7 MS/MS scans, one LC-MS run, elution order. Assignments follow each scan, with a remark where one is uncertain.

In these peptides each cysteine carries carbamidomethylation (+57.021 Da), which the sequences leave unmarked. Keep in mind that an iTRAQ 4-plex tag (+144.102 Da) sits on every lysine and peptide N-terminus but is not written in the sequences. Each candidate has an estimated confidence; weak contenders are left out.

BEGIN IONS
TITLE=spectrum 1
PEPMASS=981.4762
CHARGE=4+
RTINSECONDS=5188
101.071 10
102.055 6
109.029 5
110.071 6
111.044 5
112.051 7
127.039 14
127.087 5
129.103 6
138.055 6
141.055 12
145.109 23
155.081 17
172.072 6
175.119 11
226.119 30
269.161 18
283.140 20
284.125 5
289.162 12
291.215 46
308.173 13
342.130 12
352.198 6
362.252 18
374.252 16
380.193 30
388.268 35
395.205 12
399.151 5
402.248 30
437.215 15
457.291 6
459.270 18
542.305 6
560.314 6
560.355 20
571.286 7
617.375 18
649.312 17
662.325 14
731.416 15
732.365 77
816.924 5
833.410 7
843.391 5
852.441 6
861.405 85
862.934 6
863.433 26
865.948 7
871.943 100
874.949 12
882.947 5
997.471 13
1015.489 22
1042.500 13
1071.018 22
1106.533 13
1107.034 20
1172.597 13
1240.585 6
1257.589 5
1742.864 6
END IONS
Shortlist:
  SGIGTGDEPGPQGLNGEAGPEDPSRETPSQENGPTAK selected as M+1 (0.65)
  SGIGTGDEPGPQGLN(deam)GEAGPEDPSRETPSQENGPTAK (0.30)
A deamidated peptide is hard to tell from a heavier isotope of the unmodified one.
From protein: Protein phosphatase 1G (Ppm1g, Q61074)
Protein's organism: Mus musculus
Annotation for the first candidate:
| m/z | ion |
|---|---|
| 101.07 | Imm-Q |
| 102.06 | Imm-E |
| 127.09 | internal-PG-CO |
| 145.11 | cleaved tag |
| 155.08 | internal-PG |
| 172.07 | internal-NG |
| 226.12 | internal-PQ |
| 283.14 | internal-GPQ |
| 284.13 | internal-EPG |
| 289.16 | b2 |
| 291.22 | y1 |
| 342.13 | internal-DEP |
| 362.25 | y2 |
| 374.25 | a3 |
| 380.19 | internal-PGPQ |
| 399.15 | internal-GDEP |
| 402.25 | b3 |
| 437.22 | internal-PGPQG |
| 459.27 | b4 |
| 542.31 | b5-H2O |
| 560.31 | b5 |
| 560.36 | y4 |
| 571.29 | internal-PSRET |
| 617.38 | y5 |
| 731.42 | y6 |
| 732.37 | b7 |
| 833.41 | a8 |
| 843.39 | b8-H2O |
| 861.41 | b8 |
| 862.93 | y15-H2O^2 |
| 863.43 | y15-NH3^2 |
| 871.94 | y15^2 |
| 997.47 | b10-H2O |
| 1015.49 | b10 |
| 1042.50 | y18^2 |
| 1071.02 | y19^2 |
| 1106.53 | y20^2 |
| 1107.03 | y20^2 M+1 |
| 1172.60 | y10 |
| 1240.59 | b12 |
| 1742.86 | y15 |

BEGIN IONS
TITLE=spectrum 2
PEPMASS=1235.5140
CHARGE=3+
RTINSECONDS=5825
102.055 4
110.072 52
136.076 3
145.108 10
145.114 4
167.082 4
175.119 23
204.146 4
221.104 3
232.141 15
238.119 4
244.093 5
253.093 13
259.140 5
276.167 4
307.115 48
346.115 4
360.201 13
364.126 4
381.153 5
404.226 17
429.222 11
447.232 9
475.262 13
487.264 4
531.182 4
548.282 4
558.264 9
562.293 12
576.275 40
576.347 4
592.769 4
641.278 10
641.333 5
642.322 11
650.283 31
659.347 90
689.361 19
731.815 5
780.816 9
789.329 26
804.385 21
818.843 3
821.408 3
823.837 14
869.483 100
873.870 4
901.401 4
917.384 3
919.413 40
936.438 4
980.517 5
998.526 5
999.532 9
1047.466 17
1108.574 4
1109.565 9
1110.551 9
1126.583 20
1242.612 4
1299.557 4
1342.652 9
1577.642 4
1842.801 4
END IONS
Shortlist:
  SQSELDDQHDYDS(ph)VASDEDTDQEPLPSAGATR selected as M+2 (0.95)
Formula: C144[13C]3H225N41[15N]O68P
From protein: ARF GTPase-activating protein GIT1 (Git1, Q68FF6)
Protein's organism: Mus musculus
Annotation:
| m/z | ion |
|---|---|
| 102.06 | Imm-E |
| 110.07 | Imm-H |
| 136.08 | Imm-Y |
| 145.11 | cleaved tag |
| 175.12 | y1 |
| 204.15 | a1 |
| 232.14 | b1 |
| 244.09 | internal-DQ |
| 253.09 | internal-HD |
| 259.14 | y2-NH3 |
| 276.17 | y2 |
| 360.20 | b2 |
| 381.15 | internal-DQH |
| 404.23 | y4 |
| 429.22 | b3-H2O |
| 447.23 | b3 |
| 475.26 | y5 |
| 531.18 | internal-HDYD |
| 548.28 | a4 |
| 558.26 | b4-H2O |
| 562.29 | y6 |
| 576.28 | b4 |
| 592.77 | b9^2 |
| 641.28 | b10-H2O^2 |
| 641.33 | y7-H2O |
| 642.32 | y7-NH3 |
| 650.28 | b10^2 |
| 659.35 | y7 |
| 689.36 | b5 |
| 731.82 | b11^2 |
| 780.82 | b12-NH3^2 |
| 789.33 | b12^2 |
| 804.39 | b6 |
| 823.84 | b13-H3PO4^2 |
| 869.48 | y9 |
| 901.40 | b7-H2O |
| 919.41 | b7 |
| 980.52 | y10-H2O |
| 998.53 | y10 |
| 999.53 | y10 M+1 |
| 1047.47 | b8 |
| 1108.57 | y11-H2O |
| 1109.57 | y11-NH3 |
| 1126.58 | y11 |
| 1299.56 | b10 |
| 1342.65 | y13 |
| 1577.64 | b12 |
| 1842.80 | y18-NH3 |

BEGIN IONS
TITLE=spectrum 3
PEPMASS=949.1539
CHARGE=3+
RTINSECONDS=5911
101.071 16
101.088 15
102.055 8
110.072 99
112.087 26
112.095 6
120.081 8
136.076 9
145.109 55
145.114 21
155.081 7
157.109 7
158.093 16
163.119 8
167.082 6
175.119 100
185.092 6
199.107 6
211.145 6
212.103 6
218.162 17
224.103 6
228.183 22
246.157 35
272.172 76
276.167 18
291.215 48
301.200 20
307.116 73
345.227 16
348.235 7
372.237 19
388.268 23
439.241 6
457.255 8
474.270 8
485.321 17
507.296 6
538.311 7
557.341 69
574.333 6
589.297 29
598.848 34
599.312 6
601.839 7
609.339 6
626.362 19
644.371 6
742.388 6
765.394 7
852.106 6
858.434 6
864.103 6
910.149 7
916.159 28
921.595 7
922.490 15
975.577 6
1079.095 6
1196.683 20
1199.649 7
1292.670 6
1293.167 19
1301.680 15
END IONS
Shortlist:
  TVEDLKNNESQWKDS(ph)PLATR selected as M+2 (0.95)
Formula: C111[13C]9H196N32[15N]3O42P
Annotation:
| m/z | ion |
|---|---|
| 101.07 | Imm-Q |
| 102.06 | Imm-E |
| 112.09 | Imm-R-NH3 |
| 145.11 | cleaved tag |
| 157.11 | y1-H2O |
| 158.09 | y1-NH3 |
| 175.12 | y1 |
| 218.16 | a1 |
| 246.16 | b1 |
| 276.17 | y2 |
| 345.23 | b2 |
| 474.27 | b3 |
| 507.30 | y8-H3PO4^2 |
| 557.34 | y5 |
| 589.30 | b4 |
| 601.84 | b8^2 |
| 626.36 | y6-H3PO4 |
| 765.39 | b11-NH3^2 |
| 858.43 | b12-NH3^2 |
| 1079.10 | y16-H3PO4^2 |

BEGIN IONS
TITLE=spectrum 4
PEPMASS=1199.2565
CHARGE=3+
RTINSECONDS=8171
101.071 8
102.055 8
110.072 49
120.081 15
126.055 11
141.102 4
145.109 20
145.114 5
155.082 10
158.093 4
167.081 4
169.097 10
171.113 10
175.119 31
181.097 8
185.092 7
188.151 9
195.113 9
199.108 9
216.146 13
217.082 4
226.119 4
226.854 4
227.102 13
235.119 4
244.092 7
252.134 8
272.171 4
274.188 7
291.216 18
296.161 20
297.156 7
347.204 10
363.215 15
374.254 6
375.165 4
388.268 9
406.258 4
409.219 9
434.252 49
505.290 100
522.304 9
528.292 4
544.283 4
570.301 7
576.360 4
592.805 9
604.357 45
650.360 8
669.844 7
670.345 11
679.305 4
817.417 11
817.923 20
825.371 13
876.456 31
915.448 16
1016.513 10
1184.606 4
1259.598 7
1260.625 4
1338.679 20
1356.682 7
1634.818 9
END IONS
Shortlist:
  AFAAVPTVHPPENSATQPPTPGPAAS(ph)PEQLSFR selected as M+2 (0.90)
Formula: C155[13C]3H242N42[15N]O51P
From protein: Protein scribble homolog (Scrib, Q80U72)
Protein's organism: Mus musculus
Annotation:
| m/z | ion |
|---|---|
| 101.07 | Imm-Q |
| 102.06 | Imm-E |
| 110.07 | Imm-H |
| 120.08 | Imm-F |
| 141.10 | internal-PA-CO |
| 145.11 | cleaved tag |
| 155.08 | internal-PG |
| 158.09 | y1-NH3 |
| 169.10 | internal-PA |
| 171.11 | internal-AV |
| 175.12 | y1 |
| 181.10 | internal-PT-H2O |
| 188.15 | a1 |
| 195.11 | internal-PP |
| 199.11 | internal-PT |
| 216.15 | b1 |
| 226.12 | internal-QP |
| 227.10 | internal-PE |
| 235.12 | internal-HP |
| 244.09 | internal-EN |
| 252.13 | internal-PGP |
| 296.16 | internal-PPT |
| 297.16 | internal-GPAA |
| 363.22 | b2 |
| 406.26 | a3 |
| 409.22 | y3 |
| 434.25 | b3 |
| 505.29 | b4 |
| 522.30 | y4 |
| 544.28 | y10-H3PO4^2 |
| 576.36 | a5 |
| 592.81 | y11-H3PO4^2 |
| 604.36 | b5 |
| 650.36 | y5 |
| 669.84 | y13-H3PO4^2 |
| 670.35 | y13-H3PO4^2 M+1 |
| 817.42 | b15^2 |
| 817.92 | b15^2 M+1 |
| 876.46 | y7 |
| 1016.51 | y9-H3PO4 |
| 1184.61 | y11-H3PO4 |
| 1338.68 | y13-H3PO4 |

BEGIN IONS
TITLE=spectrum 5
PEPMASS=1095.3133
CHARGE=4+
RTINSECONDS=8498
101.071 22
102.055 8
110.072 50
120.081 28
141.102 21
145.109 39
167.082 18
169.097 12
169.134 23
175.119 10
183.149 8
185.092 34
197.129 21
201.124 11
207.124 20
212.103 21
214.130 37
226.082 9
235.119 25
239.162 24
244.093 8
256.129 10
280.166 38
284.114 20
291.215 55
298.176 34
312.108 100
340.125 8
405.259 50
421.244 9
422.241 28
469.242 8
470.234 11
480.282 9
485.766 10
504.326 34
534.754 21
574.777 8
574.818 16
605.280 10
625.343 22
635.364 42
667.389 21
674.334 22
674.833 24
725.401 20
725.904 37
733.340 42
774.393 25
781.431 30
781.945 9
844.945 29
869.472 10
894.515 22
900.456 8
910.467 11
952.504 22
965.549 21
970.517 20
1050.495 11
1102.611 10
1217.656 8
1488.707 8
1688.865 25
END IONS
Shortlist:
  S(ph)PPVQPHTPVTISLGTAPSLQNNQPVEFNHAINYVNK selected as M+1 (0.65)
  S(ph)PPVQPHTPVTISLGTAPSLQN(deam)NQPVEFNHAINYVNK (0.10)
  S(ph)PPVQPHTPVTISLGTAPSLQNN(deam)QPVEFNHAINYVNK (0.10)
  something else (0.15)
A deamidated peptide is hard to tell from a heavier isotope of the unmodified one.
From protein: Paired amphipathic helix protein Sin3a (Sin3a, Q60520)
Protein's organism: Mus musculus
Annotation for the first candidate:
| m/z | ion |
|---|---|
| 101.07 | Imm-Q |
| 102.06 | Imm-E |
| 110.07 | Imm-H |
| 120.08 | Imm-F |
| 141.10 | internal-AP-CO |
| 145.11 | cleaved tag |
| 167.08 | internal-PS-H2O |
| 169.10 | internal-AP |
| 169.13 | internal-PV-CO |
| 185.09 | internal-PS |
| 197.13 | internal-PV |
| 201.12 | internal-VT |
| 207.12 | internal-PH-CO |
| 235.12 | internal-PH |
| 256.13 | internal-APS |
| 280.17 | internal-TPV-H2O |
| 284.11 | a1 |
| 291.22 | y1 |
| 298.18 | internal-TPV |
| 312.11 | b1 |
| 405.26 | y2 |
| 422.24 | internal-PPVQ |
| 470.23 | internal-LQNN |
| 485.77 | b8-H3PO4^2 |
| 504.33 | y3 |
| 534.75 | b8^2 |
| 605.28 | b4 |
| 635.36 | b5-H3PO4 |
| 667.39 | y4 |
| 674.33 | b11-H2O^2 |
| 674.83 | b11-H2O^2 M+1 |
| 733.34 | b5 |
| 774.39 | b13-H2O^2 |
| 781.43 | y5 |
| 844.95 | y13^2 |
| 869.47 | b7-H3PO4 |
| 894.52 | y6 |
| 900.46 | y23^3 |
| 910.47 | b16-NH3^2 |
| 965.55 | y7 |
| 970.52 | b8-H3PO4 |
| 1050.50 | b8-H2O |
| 1102.61 | y8 |

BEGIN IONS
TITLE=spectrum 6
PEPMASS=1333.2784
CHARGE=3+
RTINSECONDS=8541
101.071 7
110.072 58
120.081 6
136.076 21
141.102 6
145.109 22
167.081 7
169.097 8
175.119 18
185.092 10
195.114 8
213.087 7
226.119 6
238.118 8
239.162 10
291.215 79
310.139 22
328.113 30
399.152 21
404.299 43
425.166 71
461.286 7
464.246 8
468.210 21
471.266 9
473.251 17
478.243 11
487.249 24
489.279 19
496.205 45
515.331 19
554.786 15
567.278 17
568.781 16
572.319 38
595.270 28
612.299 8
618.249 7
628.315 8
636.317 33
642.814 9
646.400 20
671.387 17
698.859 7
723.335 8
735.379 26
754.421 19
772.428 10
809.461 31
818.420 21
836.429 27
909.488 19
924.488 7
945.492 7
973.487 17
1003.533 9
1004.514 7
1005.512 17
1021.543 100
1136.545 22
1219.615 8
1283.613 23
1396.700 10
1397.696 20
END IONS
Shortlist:
  GTSVM(ox)VTHYFLPPDDAVQSDDDS(ph)GTVPDYNQLK selected as M+2 (0.35)
  GTSVM(ox)VTHYFLPPDDAVQS(ph)DDDSGTVPDYNQLK selected as M+2 (0.30)
  GTSVM(ox)VTHYFLPPDDAVQSDDDSGT(ph)VPDYNQLK selected as M+2 (0.20)
The peaks do not settle the modification site.
From protein: Host cell factor 1 (Hcfc1, Q61191)
Protein's organism: Mus musculus
Annotation for the first candidate:
| m/z | ion |
|---|---|
| 101.07 | Imm-Q |
| 110.07 | Imm-H |
| 120.08 | Imm-F |
| 136.08 | Imm-Y |
| 145.11 | cleaved tag |
| 185.09 | internal-PD-CO |
| 195.11 | internal-PP |
| 213.09 | internal-PD |
| 291.22 | y1 |
| 310.14 | internal-PPD |
| 328.11 | internal-PDD |
| 399.15 | internal-PDDA |
| 404.30 | y2 |
| 425.17 | internal-PPDD |
| 461.29 | a4 |
| 471.27 | b4-H2O |
| 478.24 | b8-H2O^2 |
| 487.25 | b8^2 |
| 489.28 | b4 |
| 496.21 | internal-PPDDA |
| 515.33 | y3-NH3 |
| 568.78 | b9^2 |
| 572.32 | b5-CH4SO |
| 595.27 | internal-PPDDAV |
| 618.25 | internal-PDYNQ |
| 636.32 | b5 |
| 646.40 | y4 |
| 671.39 | b6-CH4SO |
| 698.86 | b11^2 |
| 723.34 | y11^2 |
| 735.38 | b6 |
| 772.43 | b7-CH4SO |
| 809.46 | y5 |
| 818.42 | b7-H2O |
| 836.43 | b7 |
| 909.49 | b8-CH4SO |
| 924.49 | y6 |
| 945.49 | a8 |
| 973.49 | b8 |
| 1003.53 | y7-H2O |
| 1004.51 | y7-NH3 |
| 1005.51 | y7-NH3 M+1 |
| 1021.54 | y7 |
| 1136.55 | b9 |
| 1219.62 | b10-CH4SO |
| 1283.61 | b10 |
| 1396.70 | b11 |
| 1397.70 | b11 M+1 |

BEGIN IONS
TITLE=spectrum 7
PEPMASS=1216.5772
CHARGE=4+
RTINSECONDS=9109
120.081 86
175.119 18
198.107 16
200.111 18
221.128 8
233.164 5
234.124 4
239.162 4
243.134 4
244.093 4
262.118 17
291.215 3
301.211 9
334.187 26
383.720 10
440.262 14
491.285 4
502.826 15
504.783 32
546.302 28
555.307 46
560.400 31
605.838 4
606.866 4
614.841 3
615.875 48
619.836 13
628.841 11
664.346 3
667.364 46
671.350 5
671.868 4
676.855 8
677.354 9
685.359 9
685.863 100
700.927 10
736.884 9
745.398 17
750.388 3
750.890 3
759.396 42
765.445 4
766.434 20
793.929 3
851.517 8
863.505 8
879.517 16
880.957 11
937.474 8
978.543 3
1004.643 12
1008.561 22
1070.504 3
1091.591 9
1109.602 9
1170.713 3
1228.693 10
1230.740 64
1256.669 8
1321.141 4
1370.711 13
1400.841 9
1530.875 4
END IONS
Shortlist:
  RPPGDVLETFNFLENADDS(ph)DEEENDM(ox)IEGIPEGKDKLR selected as M+1 (0.80)
  RPPGDVLETFNFLENADDS(ph)DEEEN(deam)DM(ox)IEGIPEGKDKLR (0.10)
  something else (0.10)
A deamidated peptide is hard to tell from a heavier isotope of the unmodified one.
From protein: Striatin-3 (Strn3, Q9ERG2)
Protein's organism: Mus musculus
Annotation for the first candidate:
| m/z | ion |
|---|---|
| 120.08 | Imm-F |
| 175.12 | y1 |
| 234.12 | internal-FN-CO |
| 243.13 | internal-LE |
| 244.09 | internal-EN |
| 262.12 | internal-FN |
| 301.21 | b1 |
| 334.19 | b5^2 |
| 383.72 | b6^2 |
| 440.26 | b7^2 |
| 502.83 | y6^2 |
| 504.78 | b8^2 |
| 546.30 | b9-H2O^2 |
| 555.31 | b9^2 |
| 560.40 | y3 |
| 606.87 | y8-H2O^2 |
| 615.88 | y8^2 |
| 619.84 | b10-H2O^2 |
| 628.84 | b10^2 |
| 667.36 | b5 |
| 671.35 | internal-PEGKD |
| 676.86 | b11-H2O^2 |
| 677.35 | b11-NH3^2 |
| 685.86 | b11^2 |
| 700.93 | y10^2 |
| 750.39 | b12-H2O^2 |
| 750.89 | b12-NH3^2 |
| 759.40 | b12^2 |
| 765.45 | y11^2 |
| 766.43 | b6 |
| 851.52 | a7 |
| 879.52 | b7 |
| 937.47 | b15^2 |
| 1004.64 | y6 |
| 1008.56 | b8 |
| 1091.59 | b9-H2O |
| 1109.60 | b9 |
| 1230.74 | y8 |
| 1256.67 | b10 |
| 1370.71 | b11 |
| 1400.84 | y10 |

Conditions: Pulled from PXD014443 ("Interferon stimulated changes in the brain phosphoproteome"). The sample was prepared from Mus musculus. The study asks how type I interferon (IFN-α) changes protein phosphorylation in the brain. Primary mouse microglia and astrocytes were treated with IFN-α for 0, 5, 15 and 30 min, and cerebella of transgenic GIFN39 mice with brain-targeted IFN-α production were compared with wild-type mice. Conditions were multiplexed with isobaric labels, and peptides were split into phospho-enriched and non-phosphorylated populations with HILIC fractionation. Recorded for this sample: material: primary astrocytes; extract: singly phosphorylated peptides; fraction: 2. enzyme=trypsin. Acquisition was done on Q Exactive.